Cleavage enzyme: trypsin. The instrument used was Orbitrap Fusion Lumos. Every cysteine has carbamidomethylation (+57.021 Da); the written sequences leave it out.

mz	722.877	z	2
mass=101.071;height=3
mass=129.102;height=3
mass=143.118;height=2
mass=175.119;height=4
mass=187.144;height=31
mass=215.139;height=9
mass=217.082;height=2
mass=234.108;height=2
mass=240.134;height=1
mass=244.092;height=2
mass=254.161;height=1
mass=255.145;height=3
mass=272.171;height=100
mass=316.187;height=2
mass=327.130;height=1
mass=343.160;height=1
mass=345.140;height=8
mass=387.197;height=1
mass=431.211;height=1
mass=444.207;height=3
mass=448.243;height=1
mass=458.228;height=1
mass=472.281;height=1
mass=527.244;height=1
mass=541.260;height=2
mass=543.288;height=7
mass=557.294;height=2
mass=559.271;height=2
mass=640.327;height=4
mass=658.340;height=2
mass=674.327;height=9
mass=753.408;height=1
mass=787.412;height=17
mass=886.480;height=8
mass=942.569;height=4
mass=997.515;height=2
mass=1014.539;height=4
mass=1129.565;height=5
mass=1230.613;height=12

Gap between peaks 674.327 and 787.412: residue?
Difference 113.085, in line with leucine or isoleucine (L/I) (residue mass 113.084).

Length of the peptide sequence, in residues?
Length: 13 residues.

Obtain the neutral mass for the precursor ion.
From (m/z − 1.00728) × 2 we get 1443.739 Da.

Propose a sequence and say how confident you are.
* TITDQVLMGVDPR (99%)

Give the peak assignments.
175.119 = y1, 272.171 = y2, 387.197 = y3, 543.288 = y5, 674.327 = y6, 787.412 = y7, 886.480 = y8, 1014.539 = y9, 1129.565 = y10, 1230.613 = y11, 215.139 = b2, 316.187 = b3, 431.211 = b4, 559.271 = b5, 658.340 = b6, 254.161 = y2-H2O, 255.145 = y2-NH3, 997.515 = y9-NH3, 541.260 = b5-H2O, 640.327 = b6-H2O, 753.408 = b7-H2O, 187.144 = a2, 217.082 = int TD, 244.092 = int DQ, 327.130 = int TDQ-H2O, 343.160 = int DQV, 345.140 = int TDQ, 444.207 = int TDQV, 101.071 = imm. Q

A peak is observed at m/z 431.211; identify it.
The peak at m/z 431.211 is the ion b4, which here means the first 4 residues (TITD), charge 1+.

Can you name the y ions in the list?
y1, y2, y3, y5, y6, y7, y8, y9, y10 and y11.

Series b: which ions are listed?
b2, b3, b4, b5 and b6.